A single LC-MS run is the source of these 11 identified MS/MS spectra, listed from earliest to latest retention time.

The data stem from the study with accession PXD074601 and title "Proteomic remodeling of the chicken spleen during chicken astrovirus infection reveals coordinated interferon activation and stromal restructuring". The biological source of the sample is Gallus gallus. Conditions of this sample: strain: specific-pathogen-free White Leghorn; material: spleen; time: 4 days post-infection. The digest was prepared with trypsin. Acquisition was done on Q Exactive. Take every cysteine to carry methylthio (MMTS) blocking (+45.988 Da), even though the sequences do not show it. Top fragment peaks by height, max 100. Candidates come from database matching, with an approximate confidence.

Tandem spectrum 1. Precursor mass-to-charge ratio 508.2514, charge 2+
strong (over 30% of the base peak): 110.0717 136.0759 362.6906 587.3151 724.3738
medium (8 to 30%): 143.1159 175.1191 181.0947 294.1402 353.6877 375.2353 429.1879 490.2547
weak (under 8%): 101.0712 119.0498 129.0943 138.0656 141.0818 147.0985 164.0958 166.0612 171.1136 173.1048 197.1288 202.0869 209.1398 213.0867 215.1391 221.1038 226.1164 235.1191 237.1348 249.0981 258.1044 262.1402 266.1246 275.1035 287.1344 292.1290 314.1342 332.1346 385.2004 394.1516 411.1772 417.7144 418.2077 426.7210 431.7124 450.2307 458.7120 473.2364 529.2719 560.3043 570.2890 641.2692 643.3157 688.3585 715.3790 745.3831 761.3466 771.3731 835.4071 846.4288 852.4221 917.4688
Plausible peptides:
  YQHPDTVR	99%
Precursor error: -0.0 ppm
Annotated peaks: 175.1191: y1, 375.2353: y3, 587.3151: y5, 724.3738: y6, 362.6906: y6²⁺, 426.7210: y7²⁺, 292.1290: b2, 429.1879: b3, 641.2692: b5, 473.2364: y4-NH3, 570.2890: y5-NH3, 353.6877: y6-H2O²⁺, 835.4071: y7-NH3, 417.7144: y7-H2O²⁺, 418.2077: y7-NH3²⁺, 275.1035: b2-NH3, 411.1772: b3-H2O, 213.0867: internal-PD, 235.1191: internal-HP, 266.1246: internal-QH, 314.1342: internal-PDT, 101.0712: Imm-Q, 110.0717: Imm-H, 136.0759: Imm-Y

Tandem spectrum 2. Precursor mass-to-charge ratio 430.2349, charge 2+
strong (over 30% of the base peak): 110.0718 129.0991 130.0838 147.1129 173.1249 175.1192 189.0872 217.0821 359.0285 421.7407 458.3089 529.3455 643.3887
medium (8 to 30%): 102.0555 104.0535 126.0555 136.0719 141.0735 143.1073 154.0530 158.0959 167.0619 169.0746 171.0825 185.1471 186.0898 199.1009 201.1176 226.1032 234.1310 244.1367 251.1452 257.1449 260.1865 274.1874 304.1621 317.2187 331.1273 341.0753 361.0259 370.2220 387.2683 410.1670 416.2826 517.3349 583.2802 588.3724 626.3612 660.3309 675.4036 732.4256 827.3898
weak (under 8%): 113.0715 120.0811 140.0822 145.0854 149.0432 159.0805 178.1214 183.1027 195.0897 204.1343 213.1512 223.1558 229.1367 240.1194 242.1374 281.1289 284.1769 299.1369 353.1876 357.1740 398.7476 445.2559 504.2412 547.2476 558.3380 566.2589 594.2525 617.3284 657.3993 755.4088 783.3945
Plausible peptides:
  SENAALVR	99%
Precursor error: -0.8 ppm
Annotated peaks: 175.1192: y1, 274.1874: y2, 387.2683: y3, 458.3089: y4, 529.3455: y5, 643.3887: y6, 217.0821: b2, 331.1273: b3, 626.3612: y6-NH3, 755.4088: y7-NH3, 189.0872: a2, 102.0555: Imm-E

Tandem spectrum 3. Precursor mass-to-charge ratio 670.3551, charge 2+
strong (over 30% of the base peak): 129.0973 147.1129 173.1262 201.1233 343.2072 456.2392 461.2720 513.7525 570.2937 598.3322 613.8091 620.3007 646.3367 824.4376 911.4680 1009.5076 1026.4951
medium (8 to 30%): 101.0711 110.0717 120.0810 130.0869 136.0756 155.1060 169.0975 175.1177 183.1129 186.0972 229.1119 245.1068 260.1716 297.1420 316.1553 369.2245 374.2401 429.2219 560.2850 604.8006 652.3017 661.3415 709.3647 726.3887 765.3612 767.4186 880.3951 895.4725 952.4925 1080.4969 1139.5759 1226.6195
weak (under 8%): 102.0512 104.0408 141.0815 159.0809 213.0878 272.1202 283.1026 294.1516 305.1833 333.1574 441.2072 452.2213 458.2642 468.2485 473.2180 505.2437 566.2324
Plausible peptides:
  LSIDGQQHSGGLK	99%
Precursor error: +4.8 ppm
Annotated peaks: 147.1129: y1, 374.2401: y4, 461.2720: y5, 598.3322: y6, 726.3887: y7, 911.4680: y9, 456.2392: y9²⁺, 1026.4951: y10, 513.7525: y10²⁺, 1139.5759: y11, 570.2937: y11²⁺, 1226.6195: y12, 613.8091: y12²⁺, 201.1233: b2, 1080.4969: b11, 130.0869: y1-NH3, 709.3647: y7-NH3, 505.2437: y10-NH3²⁺, 604.8006: y12-H2O²⁺, 183.1129: b2-H2O, 468.2485: b5-H2O, 173.1262: a2, 661.3415: p-H2O²⁺, 101.0711: Imm-Q, 110.0717: Imm-H

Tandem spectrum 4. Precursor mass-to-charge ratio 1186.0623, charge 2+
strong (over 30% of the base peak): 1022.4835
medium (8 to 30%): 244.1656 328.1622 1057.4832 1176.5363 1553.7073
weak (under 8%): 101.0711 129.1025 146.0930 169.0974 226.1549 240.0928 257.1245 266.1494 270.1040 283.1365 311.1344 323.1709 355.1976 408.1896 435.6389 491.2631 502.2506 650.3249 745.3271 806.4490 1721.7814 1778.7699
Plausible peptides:
  QQAPPAGPAPSSGPAPSGAGGEEEPK	90%
Precursor error: +0.5 ppm | Source protein: Apoptotic chromatin condensation inducer 1 (ACIN1, A0A8V0XM45)
Annotated peaks: 244.1656: y2, 502.2506: y4, 1057.4832: y11, 1553.7073: y17, 1022.4835: y23²⁺, 257.1245: b2, 328.1622: b3, 650.3249: b7, 129.1025: y1-H2O, 226.1549: y2-H2O, 355.1976: y3-H2O, 311.1344: b3-NH3, 408.1896: b4-NH3, 101.0711: a1, 169.0974: internal-AP, 266.1494: internal-APP, 323.1709: internal-PPAG, 491.2631: internal-PPAGPA

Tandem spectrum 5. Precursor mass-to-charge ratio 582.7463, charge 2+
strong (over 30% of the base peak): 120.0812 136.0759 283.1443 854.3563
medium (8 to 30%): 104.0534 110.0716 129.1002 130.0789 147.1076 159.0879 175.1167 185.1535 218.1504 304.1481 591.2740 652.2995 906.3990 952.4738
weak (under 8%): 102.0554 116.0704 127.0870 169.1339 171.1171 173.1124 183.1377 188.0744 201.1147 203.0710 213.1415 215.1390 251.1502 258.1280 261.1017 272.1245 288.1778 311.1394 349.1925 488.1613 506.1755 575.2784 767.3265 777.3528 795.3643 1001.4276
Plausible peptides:
  YFSDTSDMAK	99%
Precursor error: -2.1 ppm | Source protein: non-specific serine/threonine protein kinase (LOC100857512, A0A8V1AG70)
Annotated peaks: 218.1504: y2, 349.1925: y3, 652.2995: y6, 767.3265: y7, 854.3563: y8, 1001.4276: y9, 311.1394: b2, 283.1443: a2, 104.0534: Imm-M, 120.0812: Imm-F, 136.0759: Imm-Y

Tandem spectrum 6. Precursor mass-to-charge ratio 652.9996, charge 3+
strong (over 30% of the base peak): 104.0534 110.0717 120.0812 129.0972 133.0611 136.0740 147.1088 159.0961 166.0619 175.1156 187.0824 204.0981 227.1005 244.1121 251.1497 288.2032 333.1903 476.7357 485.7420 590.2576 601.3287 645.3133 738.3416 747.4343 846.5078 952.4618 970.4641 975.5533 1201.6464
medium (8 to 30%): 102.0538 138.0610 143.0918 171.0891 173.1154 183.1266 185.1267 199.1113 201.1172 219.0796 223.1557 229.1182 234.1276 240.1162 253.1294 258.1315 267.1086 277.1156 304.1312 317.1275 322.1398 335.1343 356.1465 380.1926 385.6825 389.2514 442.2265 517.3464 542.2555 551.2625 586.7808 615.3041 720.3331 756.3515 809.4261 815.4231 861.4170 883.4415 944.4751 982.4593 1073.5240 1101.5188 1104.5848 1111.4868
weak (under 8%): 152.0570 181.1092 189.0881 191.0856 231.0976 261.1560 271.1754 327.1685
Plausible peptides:
  IHETSSTPEEVTETIRK	99%
Precursor error: -1.5 ppm | Source protein: Alpha-2-macroglobulin (A2M, A0A8V0ZSN0)
Annotated peaks: 517.3464: y4, 747.4343: y6, 846.5078: y7, 975.5533: y8, 1104.5848: y9, 1201.6464: y10, 601.3287: y10²⁺, 615.3041: y16³⁺, 251.1497: b2, 380.1926: b3, 756.3515: b7, 982.4593: b9, 1111.4868: b10, 738.3416: b7-H2O, 223.1557: a2, 356.1465: internal-PEE, 102.0538: Imm-E, 110.0717: Imm-H

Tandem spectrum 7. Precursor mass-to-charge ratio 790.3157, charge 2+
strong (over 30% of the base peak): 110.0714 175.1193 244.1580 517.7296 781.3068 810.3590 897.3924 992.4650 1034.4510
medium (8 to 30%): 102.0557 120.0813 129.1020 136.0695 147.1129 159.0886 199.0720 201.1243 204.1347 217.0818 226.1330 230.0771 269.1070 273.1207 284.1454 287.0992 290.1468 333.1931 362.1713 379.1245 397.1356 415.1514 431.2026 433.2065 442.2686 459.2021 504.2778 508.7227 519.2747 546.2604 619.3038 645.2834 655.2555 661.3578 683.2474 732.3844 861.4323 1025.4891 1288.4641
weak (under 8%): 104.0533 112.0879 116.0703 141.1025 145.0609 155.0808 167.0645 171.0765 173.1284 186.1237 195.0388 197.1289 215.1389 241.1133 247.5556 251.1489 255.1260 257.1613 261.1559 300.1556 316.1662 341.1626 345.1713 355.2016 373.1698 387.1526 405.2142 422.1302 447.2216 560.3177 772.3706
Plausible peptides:
  [Gln->pyro-Glu]-QSSEMHSCTANTVR	99%
Precursor error: -3.6 ppm | Source protein: Lamin-B1 (LMNB1, P14731)
Annotated peaks: 175.1193: y1, 560.3177: y5, 661.3578: y6, 810.3590: y7, 897.3924: y8, 1034.4510: y9, 517.7296: y9²⁺, 199.0720: b2, 415.1514: b4, 683.2474: b6, 257.1613: y2-NH3, 508.7227: y9-H2O²⁺, 397.1356: b4-H2O, 171.0765: a2, 387.1526: a4, 655.2555: a6, 781.3068: p-H2O²⁺, 173.1284: internal-TV-CO, 201.1243: internal-TV, 217.0818: internal-SE, 241.1133: internal-MH-CO, 269.1070: internal-MH, 102.0557: Imm-E, 104.0533: Imm-M, 110.0714: Imm-H, 112.0879: Imm-R-NH3
Probable co-eluting peptide: DNGSTLMEIDGDKGK, 2+, precursor 790.37. Ions: 147.1129: y1, 204.1347: y2, 230.0771: b2, 287.0992: b3, 504.2778: y5, 619.3038: y6, 861.4323: y8

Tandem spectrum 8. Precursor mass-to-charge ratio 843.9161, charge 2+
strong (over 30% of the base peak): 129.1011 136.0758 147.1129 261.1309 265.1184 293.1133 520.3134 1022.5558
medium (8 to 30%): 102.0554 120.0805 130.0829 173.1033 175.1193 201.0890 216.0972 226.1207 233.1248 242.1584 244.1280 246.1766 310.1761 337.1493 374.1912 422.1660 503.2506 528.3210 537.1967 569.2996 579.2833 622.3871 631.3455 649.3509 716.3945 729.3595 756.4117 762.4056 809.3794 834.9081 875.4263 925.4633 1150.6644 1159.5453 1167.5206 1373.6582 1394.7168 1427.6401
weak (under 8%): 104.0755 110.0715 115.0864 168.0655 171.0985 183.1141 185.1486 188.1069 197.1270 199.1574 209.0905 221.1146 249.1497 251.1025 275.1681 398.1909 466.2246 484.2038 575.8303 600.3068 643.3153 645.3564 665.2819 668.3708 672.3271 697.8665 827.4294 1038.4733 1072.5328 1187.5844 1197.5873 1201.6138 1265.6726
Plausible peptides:
  YEEDKPYLEPYLK	99%
Precursor error: -0.7 ppm
Annotated peaks: 147.1129: y1, 520.3134: y4, 649.3509: y5, 1022.5558: y8, 1150.6644: y9, 575.8303: y9²⁺, 1265.6726: y10, 1394.7168: y11, 697.8665: y11²⁺, 293.1133: b2, 665.2819: b5, 1038.4733: b8, 1167.5206: b9, 1427.6401: b11, 129.1011: y1-H2O, 631.3455: y5-H2O, 265.1184: a2, 834.9081: p-H2O²⁺, 244.1280: internal-DK, 503.2506: internal-PYLE, 600.3068: internal-PYLEP, 102.0554: Imm-E, 136.0758: Imm-Y

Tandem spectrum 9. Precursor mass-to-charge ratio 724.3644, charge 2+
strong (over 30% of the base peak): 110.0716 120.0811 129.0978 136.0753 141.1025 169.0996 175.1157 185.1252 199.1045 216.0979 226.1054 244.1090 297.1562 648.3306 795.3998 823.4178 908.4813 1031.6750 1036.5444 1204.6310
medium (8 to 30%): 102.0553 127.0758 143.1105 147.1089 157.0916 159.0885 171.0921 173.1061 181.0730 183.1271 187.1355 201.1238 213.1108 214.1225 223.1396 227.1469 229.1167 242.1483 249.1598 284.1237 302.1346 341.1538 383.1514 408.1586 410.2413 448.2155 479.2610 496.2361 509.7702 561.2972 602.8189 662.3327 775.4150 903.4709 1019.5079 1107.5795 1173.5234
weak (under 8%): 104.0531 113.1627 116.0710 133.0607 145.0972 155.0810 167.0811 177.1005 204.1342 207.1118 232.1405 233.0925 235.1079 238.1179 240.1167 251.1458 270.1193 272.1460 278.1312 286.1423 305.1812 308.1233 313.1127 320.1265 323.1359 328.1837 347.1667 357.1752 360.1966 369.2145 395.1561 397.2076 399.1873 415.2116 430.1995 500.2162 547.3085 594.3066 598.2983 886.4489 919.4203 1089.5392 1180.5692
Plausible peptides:
  NEPAQIFSLTGDR	99%
Precursor error: +2.7 ppm | Source protein: Nucleoporin 43 (NUP43, E1C370)
Annotated peaks: 347.1667: y3, 448.2155: y4, 561.2972: y5, 648.3306: y6, 795.3998: y7, 908.4813: y8, 1036.5444: y9, 1107.5795: y10, 1204.6310: y11, 602.8189: y11²⁺, 430.1995: y4-H2O, 1019.5079: y9-NH3, 509.7702: y9-H2O²⁺, 594.3066: y11-NH3²⁺, 323.1359: b3-H2O, 395.1561: b4-NH3, 216.0979: a2, 297.1562: internal-PAQ, 410.2413: internal-PAQI, 102.0553: Imm-E, 120.0811: Imm-F

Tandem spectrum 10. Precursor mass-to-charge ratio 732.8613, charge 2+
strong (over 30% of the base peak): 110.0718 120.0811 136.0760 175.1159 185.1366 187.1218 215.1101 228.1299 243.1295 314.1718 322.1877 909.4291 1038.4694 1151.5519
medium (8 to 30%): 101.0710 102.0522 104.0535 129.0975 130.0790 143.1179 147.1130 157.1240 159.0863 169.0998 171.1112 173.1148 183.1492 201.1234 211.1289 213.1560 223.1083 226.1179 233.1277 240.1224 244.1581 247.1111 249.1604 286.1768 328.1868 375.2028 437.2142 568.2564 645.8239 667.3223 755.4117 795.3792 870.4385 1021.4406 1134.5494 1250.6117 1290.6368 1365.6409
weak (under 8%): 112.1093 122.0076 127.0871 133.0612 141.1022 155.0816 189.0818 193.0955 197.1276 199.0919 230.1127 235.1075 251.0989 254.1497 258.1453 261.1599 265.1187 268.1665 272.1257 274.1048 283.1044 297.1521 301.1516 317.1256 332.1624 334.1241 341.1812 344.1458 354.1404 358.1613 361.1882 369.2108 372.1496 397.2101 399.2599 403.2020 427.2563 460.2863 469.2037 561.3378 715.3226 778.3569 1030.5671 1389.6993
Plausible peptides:
  VDVLENQVMDFR	99%
Precursor error: +0.1 ppm | Source protein: glutathione transferase (LOC107050492, A0A8V1AI83)
Annotated peaks: 175.1159: y1, 322.1877: y2, 437.2142: y3, 568.2564: y4, 667.3223: y5, 795.3792: y6, 909.4291: y7, 1038.4694: y8, 1151.5519: y9, 1250.6117: y10, 1365.6409: y11, 314.1718: b3, 427.2563: b4, 778.3569: y6-NH3, 1021.4406: y8-NH3, 286.1768: a3, 399.2599: a4, 328.1868: internal-DVL, 354.1404: internal-ENQ-H2O, 372.1496: internal-ENQ, 101.0710: Imm-Q, 104.0535: Imm-M, 120.0811: Imm-F

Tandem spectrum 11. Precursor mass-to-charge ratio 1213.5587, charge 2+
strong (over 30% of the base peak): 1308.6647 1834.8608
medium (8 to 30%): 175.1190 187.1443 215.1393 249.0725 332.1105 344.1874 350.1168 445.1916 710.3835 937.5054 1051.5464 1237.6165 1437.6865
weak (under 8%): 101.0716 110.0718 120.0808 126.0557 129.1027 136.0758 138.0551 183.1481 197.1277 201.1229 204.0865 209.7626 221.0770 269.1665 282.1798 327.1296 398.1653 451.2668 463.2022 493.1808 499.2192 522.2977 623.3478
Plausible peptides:
  CVTLEPDNAEAWNNLSTAYIR	99%
Precursor error: -0.6 ppm | Source protein: Tetratricopeptide repeat protein 27 (TTC27, Q5F3K0)
Annotated peaks: 175.1190: y1, 451.2668: y3, 522.2977: y4, 623.3478: y5, 710.3835: y6, 937.5054: y8, 1051.5464: y9, 1237.6165: y10, 1308.6647: y11, 1437.6865: y12, 1834.8608: y16, 249.0725: b2, 350.1168: b3, 463.2022: b4, 332.1105: b3-H2O, 445.1916: b4-H2O, 221.0770: a2, 187.1443: internal-TL-CO, 197.1277: internal-TL-H2O, 201.1229: internal-VT, 215.1393: internal-TL, 327.1296: internal-PDN, 398.1653: internal-PDNA, 136.0758: Imm-Y